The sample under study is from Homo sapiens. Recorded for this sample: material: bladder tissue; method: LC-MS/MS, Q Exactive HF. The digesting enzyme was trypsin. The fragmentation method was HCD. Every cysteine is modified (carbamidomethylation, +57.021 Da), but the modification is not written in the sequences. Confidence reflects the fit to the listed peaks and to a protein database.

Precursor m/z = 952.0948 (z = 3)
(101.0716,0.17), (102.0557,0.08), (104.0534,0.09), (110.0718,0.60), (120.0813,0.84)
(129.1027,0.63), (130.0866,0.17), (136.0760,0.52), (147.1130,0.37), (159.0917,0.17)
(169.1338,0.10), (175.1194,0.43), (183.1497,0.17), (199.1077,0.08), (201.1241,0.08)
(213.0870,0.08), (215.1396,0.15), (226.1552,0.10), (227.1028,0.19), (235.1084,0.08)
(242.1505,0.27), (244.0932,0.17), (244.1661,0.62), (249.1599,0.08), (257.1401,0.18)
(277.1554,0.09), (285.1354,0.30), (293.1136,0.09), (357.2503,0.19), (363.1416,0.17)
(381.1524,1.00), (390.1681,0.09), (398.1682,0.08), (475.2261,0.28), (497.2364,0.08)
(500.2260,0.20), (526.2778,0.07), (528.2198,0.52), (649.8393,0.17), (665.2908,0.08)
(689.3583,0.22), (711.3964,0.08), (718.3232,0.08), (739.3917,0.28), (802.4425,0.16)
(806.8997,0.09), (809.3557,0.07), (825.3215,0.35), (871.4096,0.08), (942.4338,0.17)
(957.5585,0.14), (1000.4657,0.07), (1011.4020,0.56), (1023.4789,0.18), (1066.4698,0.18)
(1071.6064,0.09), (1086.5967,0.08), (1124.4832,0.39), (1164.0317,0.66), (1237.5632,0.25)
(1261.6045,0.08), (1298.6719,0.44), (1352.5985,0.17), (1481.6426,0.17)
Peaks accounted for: y1 +R at 175.1194, y5 at 665.2908, y6 +C at 825.3215, y7 +W at 1011.4020, y8 +L at 1124.4832, y9 +I at 1237.5632, y10 +D at 1352.5985, y11 +E at 1481.6426, y18++ at 1164.0317, b2 +DQ at 244.0932, b3 +H at 381.1524, b4 +F at 528.2198, b7 +PVF at 871.4096, b13++ at 809.3557, b3-H2O at 363.1416, a4 at 500.2260, int HF-CO at 257.1401, int HF at 285.1354, int PVFMNE at 718.3232, imm(Q) at 101.0716, imm(E) at 102.0557, imm(M) at 104.0534, imm(H) at 110.0718, imm(F) at 120.0813, imm(W) at 159.0917
Sequences that fit:
1. DQHFPVFMNEKEDILWCTEMER | secure, 99%
Backbone bonds with an ion: 12 of 21
Order taken from the database: D1-Q2, P5-F7, M8-K11, T18-E21